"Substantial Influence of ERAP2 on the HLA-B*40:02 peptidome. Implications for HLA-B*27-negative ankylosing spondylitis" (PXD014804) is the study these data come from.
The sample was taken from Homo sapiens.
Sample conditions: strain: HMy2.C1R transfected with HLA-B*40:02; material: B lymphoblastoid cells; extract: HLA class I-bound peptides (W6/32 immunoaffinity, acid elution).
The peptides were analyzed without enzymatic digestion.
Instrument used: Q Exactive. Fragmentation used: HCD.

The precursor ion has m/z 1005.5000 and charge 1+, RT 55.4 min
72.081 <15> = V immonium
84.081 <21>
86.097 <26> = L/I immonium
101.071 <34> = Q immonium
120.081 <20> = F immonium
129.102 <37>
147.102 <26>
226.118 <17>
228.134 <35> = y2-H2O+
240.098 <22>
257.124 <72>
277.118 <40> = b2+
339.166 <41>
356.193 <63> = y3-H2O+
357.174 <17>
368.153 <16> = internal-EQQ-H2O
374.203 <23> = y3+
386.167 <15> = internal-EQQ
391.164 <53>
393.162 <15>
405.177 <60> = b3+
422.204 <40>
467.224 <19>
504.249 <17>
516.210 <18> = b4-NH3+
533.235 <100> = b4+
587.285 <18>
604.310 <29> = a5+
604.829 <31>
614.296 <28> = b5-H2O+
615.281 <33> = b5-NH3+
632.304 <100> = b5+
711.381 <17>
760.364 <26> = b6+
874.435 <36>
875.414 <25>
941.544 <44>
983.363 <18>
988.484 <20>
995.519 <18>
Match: FEQQVQNL (prob. 0.99)
Modifications: none
Calculated monoisotopic mass: 1004.4927 Da
Explained intensity: 52%
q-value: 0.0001
Source protein: Charged multivesicular body protein 1a (CHMP1A, Q9HD42)
Measured neutral mass: 1004.493 Da